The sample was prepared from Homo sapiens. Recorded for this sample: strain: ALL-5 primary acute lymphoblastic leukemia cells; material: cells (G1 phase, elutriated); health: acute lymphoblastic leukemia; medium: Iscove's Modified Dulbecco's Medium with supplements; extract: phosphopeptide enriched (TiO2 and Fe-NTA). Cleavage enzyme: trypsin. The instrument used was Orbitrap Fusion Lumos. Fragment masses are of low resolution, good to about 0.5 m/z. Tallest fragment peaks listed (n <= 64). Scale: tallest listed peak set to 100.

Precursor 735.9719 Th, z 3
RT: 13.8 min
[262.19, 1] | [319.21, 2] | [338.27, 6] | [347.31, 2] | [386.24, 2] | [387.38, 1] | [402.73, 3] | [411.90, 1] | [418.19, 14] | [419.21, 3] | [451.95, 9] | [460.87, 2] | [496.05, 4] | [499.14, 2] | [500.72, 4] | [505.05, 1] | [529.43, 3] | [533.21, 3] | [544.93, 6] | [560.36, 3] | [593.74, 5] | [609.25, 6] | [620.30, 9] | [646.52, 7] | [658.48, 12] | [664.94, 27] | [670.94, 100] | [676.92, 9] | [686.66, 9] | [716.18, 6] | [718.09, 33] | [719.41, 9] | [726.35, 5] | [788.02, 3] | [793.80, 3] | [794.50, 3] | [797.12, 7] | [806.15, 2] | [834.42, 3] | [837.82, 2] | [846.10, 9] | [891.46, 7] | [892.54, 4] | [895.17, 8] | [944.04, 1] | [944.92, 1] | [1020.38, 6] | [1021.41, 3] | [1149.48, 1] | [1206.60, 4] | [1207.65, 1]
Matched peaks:
mz,ion
418.19,y4 or y8²⁺
658.48,b8²⁺
719.41,y7
686.66,b9²⁺
620.30,y6
846.10,b13-H3PO4²⁺
451.95,b5-H3PO4²⁺
895.17,b13²⁺ or b14-H3PO4²⁺
891.46,y9
544.93,b7-H3PO4²⁺
609.25,b8-H3PO4²⁺
1020.38,y10
593.74,b7²⁺
500.72,b5²⁺
1206.60,y12
892.54,y9 isotope
1021.41,y10 isotope
834.42,y8
533.21,y5
319.21,y3
386.24,b1
262.19,y2
1149.48,y11
1207.65,y12 isotope
First choice: [TMT6plex]-RHS[Phospho]T[Phospho]EGEEGDVSDVGSR (99%)
Modifications: a TMT 6/10/11-plex tag on the N-terminus, phosphorylation on S3 and phosphorylation on T4
Theoretical neutral mass: 2204.8939 Da
Matched intensity: 36%
Bonds covered: 11 of 16
Species: Homo sapiens
Neutral mass: 2204.894 Da
Order not fixed by the main ion series: H2-E5, D13-V14, S16-R17